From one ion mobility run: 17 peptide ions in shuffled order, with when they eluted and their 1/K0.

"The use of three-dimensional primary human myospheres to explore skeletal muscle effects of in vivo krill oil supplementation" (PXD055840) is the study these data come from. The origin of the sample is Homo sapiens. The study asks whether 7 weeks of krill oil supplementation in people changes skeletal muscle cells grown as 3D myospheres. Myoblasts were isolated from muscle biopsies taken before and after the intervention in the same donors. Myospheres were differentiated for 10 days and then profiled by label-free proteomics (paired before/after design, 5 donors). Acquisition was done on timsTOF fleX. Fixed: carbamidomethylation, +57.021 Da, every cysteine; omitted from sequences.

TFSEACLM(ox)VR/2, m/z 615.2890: 22.3 min, 1/K0 0.875
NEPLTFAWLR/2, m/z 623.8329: 37.0 min, 1/K0 0.897
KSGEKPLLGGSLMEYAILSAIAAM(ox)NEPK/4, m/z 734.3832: 41.9 min, 1/K0 1.003
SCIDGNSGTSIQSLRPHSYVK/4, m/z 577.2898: 18.5 min, 1/K0 0.870
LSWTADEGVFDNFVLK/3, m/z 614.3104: 41.0 min, 1/K0 0.874
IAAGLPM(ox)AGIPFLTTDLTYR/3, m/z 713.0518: 41.5 min, 1/K0 0.946
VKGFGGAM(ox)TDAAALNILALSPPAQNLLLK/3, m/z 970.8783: 41.2 min, 1/K0 1.029
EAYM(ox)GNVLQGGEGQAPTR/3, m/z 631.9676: 17.8 min, 1/K0 0.887
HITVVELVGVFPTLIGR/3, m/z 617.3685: 41.8 min, 1/K0 0.951
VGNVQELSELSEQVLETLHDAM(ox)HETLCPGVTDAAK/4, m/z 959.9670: 42.0 min, 1/K0 1.064
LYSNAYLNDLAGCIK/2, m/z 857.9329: 33.8 min, 1/K0 1.080
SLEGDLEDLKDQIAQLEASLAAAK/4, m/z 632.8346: 42.1 min, 1/K0 0.899
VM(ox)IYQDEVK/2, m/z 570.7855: 16.3 min, 1/K0 0.856
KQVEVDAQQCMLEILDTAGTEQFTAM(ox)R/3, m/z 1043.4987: 38.7 min, 1/K0 1.020
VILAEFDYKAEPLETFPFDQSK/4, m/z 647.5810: 37.5 min, 1/K0 0.914
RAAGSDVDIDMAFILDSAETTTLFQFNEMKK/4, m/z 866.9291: 42.0 min, 1/K0 1.050
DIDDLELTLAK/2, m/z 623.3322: 33.7 min, 1/K0 0.908